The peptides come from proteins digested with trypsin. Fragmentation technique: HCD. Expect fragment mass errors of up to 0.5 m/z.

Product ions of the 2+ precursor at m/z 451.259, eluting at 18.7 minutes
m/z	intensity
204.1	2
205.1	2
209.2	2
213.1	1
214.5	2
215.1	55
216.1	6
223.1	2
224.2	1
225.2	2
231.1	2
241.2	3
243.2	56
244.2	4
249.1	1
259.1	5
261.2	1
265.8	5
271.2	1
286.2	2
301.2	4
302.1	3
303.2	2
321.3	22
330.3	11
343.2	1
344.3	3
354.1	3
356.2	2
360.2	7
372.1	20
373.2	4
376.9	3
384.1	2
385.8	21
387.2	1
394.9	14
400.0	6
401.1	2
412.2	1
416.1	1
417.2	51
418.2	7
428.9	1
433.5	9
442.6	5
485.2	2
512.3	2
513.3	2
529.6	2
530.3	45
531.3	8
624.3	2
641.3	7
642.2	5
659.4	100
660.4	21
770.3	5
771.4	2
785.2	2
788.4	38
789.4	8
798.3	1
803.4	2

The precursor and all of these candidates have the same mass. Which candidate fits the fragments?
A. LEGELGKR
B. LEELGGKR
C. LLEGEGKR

B
Matched b and y ions stand at 9 for A, 13 for B and 5 for C.

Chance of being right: 99%
Annotation:
209.2 y4^2+
215.1 a2
243.2 b2
265.8 y5^2+
286.2 y2-17
321.3 y6-18^2+
330.3 y6^2+
344.3 a3
354.1 b3-18
360.2 y3
372.1 b3
373.2 b3 M+1
385.8 y7-18^2+
394.9 y7^2+
417.2 y4
418.2 y4 M+1
513.3 y5-17
530.3 y5
531.3 y5 M+1
641.3 y6-18
659.4 y6
660.4 y6 M+1
770.3 y7-18
788.4 y7
789.4 y7 M+1